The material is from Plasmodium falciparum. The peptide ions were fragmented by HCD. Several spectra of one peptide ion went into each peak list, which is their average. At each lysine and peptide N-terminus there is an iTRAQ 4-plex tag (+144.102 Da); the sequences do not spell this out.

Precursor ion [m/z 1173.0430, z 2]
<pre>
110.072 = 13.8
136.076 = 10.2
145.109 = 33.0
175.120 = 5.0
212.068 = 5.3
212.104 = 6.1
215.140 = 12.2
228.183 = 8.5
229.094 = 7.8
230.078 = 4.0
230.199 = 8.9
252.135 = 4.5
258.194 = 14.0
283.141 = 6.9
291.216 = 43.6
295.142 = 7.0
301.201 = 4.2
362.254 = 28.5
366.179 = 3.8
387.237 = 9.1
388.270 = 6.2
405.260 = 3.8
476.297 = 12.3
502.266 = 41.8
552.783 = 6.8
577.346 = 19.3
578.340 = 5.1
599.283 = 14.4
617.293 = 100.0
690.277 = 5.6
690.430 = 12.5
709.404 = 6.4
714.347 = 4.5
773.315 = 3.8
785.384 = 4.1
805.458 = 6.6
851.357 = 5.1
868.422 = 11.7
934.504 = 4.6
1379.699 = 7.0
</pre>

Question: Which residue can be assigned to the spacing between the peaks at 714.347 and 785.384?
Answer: The match is alanine (A): gap 71.037, residue mass 71.037.

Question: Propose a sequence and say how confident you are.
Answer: {"LEDDPAT[+79.9663]PNAYEDITNAK": "99%"}

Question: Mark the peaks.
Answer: 617.293 (b4) | 291.216 (y1) | 502.266 (b3) | 145.109 (tag ion) | 362.254 (y2) | 577.346 (y4) | 599.283 (b4-H2O) | 258.194 (b1) | 690.430 (y5) | 476.297 (y3) | 215.140 (IT internal) | 868.422 (b7-H3PO4) | 136.076 (imm(Y)) | 387.237 (b2) | 230.199 (a1) | 1379.699 (y11) | 283.141 (PNA internal) | 805.458 (y6) | 212.104 (PN internal) | 690.277 (PNAYED internal) | 578.340 (y4 13C) | 934.504 (y7) | 714.347 (b5) | 785.384 (b6)

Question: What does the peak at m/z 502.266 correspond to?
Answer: It is b3 at m/z 502.266: the first 3 residues (LED), charge 1+.

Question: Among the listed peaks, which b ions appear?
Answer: b1, b2, b3, b4, b5 and b6.

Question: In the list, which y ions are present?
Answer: y1, y2, y3, y4, y5, y6, y7 and y11.